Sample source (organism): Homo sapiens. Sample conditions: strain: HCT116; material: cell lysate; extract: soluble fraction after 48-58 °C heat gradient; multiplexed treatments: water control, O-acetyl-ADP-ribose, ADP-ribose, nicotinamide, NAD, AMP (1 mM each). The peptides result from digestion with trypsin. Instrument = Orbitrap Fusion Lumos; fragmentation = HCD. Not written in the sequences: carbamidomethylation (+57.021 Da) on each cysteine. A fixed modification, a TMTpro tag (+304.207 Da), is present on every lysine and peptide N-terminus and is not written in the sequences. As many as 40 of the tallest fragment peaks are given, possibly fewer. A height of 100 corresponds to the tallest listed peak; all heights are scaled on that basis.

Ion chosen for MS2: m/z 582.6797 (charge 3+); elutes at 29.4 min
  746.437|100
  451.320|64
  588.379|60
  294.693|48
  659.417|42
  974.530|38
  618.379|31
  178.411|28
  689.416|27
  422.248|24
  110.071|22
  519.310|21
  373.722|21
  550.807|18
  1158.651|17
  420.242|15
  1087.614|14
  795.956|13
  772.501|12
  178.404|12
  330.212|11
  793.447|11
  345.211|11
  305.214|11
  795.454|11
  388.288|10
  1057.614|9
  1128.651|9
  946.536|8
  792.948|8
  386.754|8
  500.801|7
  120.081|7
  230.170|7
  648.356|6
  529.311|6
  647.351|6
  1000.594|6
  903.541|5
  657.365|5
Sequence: DVVAGPMLAHK
Match probability: 99%
Alternatives: nothing close
Theoretical neutral mass: 1745.0155 Da; Matched intensity: 76%; Cleavages seen: 10 of 10; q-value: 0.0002; Taxon: Homo sapiens; Peptide ends: one end was not made by the enzyme; Residues whose order the peaks leave open: none
Annotation: 110.071 Imm-H | 294.693 y2(2+) | 305.214 tag ion | 330.212 y3(2+) | 386.754 y4(2+) | 420.242 b1 | 451.320 y1 | 500.801 y6(2+) | 519.310 b2 | 529.311 y7(2+) | 588.379 y2 | 618.379 b3 | 648.356 b10(2+) | 659.417 y3 | 689.416 b4 | 746.437 b5 | 772.501 y4 | 903.541 y5 | 946.536 a7 | 974.530 b7 | 1000.594 y6 | 1057.614 y7 | 1087.614 b8 | 1128.651 y8 | 1158.651 b9